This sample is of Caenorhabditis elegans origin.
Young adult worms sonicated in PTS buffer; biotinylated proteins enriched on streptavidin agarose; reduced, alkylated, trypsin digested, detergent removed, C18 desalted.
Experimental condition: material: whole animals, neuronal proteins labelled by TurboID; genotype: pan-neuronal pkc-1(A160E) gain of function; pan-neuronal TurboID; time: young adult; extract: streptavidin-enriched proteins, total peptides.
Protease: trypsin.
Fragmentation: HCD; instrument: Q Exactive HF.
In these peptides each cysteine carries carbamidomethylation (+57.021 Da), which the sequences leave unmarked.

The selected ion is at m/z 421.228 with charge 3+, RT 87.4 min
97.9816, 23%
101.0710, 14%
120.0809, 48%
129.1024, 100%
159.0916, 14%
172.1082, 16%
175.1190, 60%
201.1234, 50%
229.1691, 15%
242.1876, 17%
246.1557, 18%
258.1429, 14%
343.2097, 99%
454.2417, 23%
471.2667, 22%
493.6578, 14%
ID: IKTWFDQPAR
Probability correct: 98%
Mods: none
Molecular formula: C59H88N16O15
Explained intensity: 61%
Backbone bonds with an ion: 5 of 9
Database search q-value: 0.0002
Source protein: Large ribosomal subunit protein eL13 (rpl-13, P91128)
Protein positions: 22-31
Organism: Caenorhabditis elegans
Precursor neutral mass: 1260.662 Da
Residues whose order the peaks leave open: I1-K2, T3-D6
Interpreted peaks:
101.0710,Imm-Q
120.0809,Imm-F
159.0916,Imm-W
172.1082,y3++
175.1190,y1+
242.1876,b2+
246.1557,y2+
343.2097,y3+
454.2417,y4-NH3+
471.2667,y4+